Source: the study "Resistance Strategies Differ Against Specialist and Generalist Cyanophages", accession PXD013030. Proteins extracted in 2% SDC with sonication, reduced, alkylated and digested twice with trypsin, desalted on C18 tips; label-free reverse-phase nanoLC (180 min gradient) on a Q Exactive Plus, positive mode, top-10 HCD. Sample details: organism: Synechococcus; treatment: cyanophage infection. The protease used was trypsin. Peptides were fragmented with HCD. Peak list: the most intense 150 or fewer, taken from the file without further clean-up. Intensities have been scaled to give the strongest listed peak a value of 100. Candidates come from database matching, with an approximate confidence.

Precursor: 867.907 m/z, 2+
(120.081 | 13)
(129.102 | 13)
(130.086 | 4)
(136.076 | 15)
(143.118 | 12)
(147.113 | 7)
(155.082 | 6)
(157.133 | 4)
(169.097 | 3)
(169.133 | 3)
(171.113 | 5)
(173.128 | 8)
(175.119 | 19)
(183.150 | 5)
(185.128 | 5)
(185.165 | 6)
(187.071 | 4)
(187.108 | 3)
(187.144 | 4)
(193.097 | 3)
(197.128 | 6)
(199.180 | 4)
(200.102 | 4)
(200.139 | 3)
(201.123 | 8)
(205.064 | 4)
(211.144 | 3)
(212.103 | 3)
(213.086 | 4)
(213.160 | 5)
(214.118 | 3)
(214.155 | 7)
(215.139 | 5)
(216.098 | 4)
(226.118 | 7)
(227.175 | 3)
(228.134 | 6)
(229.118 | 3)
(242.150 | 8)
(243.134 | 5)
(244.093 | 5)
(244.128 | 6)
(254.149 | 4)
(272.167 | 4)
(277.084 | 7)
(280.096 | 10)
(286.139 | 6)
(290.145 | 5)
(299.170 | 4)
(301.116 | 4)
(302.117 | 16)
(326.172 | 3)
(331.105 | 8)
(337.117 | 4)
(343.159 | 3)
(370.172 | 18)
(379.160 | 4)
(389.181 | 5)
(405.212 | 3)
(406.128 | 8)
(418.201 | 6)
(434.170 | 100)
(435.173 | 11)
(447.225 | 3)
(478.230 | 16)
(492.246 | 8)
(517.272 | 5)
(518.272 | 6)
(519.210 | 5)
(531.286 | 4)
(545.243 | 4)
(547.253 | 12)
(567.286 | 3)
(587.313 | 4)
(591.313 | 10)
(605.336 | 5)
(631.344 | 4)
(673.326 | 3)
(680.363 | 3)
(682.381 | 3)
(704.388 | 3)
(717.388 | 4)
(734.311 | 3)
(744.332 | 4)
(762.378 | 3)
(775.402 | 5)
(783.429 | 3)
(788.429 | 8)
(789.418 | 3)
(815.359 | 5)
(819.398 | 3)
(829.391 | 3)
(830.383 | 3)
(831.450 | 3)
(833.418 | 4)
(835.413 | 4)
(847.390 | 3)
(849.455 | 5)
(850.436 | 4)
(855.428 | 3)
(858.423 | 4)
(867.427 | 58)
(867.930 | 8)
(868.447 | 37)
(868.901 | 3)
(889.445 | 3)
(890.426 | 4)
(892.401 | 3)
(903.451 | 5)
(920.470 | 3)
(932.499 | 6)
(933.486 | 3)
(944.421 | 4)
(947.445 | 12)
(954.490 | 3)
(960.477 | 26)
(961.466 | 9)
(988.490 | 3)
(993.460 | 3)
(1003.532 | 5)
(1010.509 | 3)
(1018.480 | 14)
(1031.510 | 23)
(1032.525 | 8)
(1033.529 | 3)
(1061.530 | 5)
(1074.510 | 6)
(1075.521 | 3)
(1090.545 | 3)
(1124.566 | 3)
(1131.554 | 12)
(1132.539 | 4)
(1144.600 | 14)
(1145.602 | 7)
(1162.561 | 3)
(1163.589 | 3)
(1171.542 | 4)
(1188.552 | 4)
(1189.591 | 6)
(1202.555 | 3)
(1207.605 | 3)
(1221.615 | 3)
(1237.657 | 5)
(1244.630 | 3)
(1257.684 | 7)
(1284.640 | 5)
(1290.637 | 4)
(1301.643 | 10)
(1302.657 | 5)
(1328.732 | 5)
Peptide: M(ox)EELTGGLNLNLPGM(ox)GG
How sure: 0.99
Molecular formula: C71H119N19O27S2 | Calculated mass: 1733.7964 Da | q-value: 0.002 | Residues whose order the peaks leave open: M1-E2, T5-L8, N9-L10, M15-G17
Fragment matches: 213.086: b2-CH4SO; 216.098: y3-CH4SO; 228.134: int GGL; 277.084: b2; 280.096: y3; 302.117: int PGM(ox); 337.117: y4; 370.172: y5-CH4SO; 406.128: b3; 434.170: y5; 435.173: y5 isotope; 519.210: b4; 547.253: y6; 847.390: b8; 1010.509: b10-CH4SO; 1074.510: b10; 1075.521: b10 isotope; 1188.552: b11; 1301.643: b12; 1302.657: b12 isotope